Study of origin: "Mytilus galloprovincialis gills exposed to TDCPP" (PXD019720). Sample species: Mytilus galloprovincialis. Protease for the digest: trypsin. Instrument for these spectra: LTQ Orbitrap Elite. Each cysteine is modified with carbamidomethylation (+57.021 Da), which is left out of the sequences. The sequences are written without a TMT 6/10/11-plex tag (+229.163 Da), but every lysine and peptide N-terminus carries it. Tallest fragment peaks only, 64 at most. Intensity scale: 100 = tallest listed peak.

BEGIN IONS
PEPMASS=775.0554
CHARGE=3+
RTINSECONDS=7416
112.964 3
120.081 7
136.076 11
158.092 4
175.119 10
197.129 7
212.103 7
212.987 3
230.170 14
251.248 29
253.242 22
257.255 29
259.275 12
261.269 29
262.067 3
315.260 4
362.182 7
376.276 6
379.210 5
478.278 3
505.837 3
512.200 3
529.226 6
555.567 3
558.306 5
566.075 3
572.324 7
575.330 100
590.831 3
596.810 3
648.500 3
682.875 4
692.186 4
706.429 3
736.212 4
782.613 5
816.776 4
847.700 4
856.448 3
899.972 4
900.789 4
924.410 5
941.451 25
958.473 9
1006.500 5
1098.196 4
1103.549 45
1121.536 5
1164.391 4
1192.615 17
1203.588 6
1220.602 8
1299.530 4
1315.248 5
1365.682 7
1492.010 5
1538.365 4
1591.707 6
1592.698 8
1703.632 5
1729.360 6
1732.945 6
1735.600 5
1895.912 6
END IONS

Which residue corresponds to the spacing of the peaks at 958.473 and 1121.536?
The gap is 163.063, which matches tyrosine (Y), residue mass 163.063.

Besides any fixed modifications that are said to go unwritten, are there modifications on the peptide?
Modifications to report: none.

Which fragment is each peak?
175.119: y1+ +R
379.210: y3+ +FG
478.278: y4+ +V
575.330: y5+ +P
1006.500: y9+
1103.549: y10+ +P
1365.682: y12+ +YV
572.324: b3+ +IND
958.473: b6+ +RDD
1121.536: b7+ +Y
1220.602: b8+ +V
158.092: y1-NH3+
362.182: y3-NH3+
558.306: y5-NH3+
941.451: b6-NH3+
1203.588: b8-NH3+
315.260: a1+
1192.615: a8+
197.129: int. VP
212.103: int. PN
529.226: int. PNTTD
120.081: F immonium
136.076: Y immonium
230.170: whole tag

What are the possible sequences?
1) INDRDDYVPNTTDPVFGR (0.99)

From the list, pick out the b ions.
b3, b6, b7 and b8.

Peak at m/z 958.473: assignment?
That's b6+ at m/z 958.473, in other words the first 6 residues (INDRDD), charge 1+.

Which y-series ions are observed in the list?
y1, y3, y4, y5, y9, y10 and y12.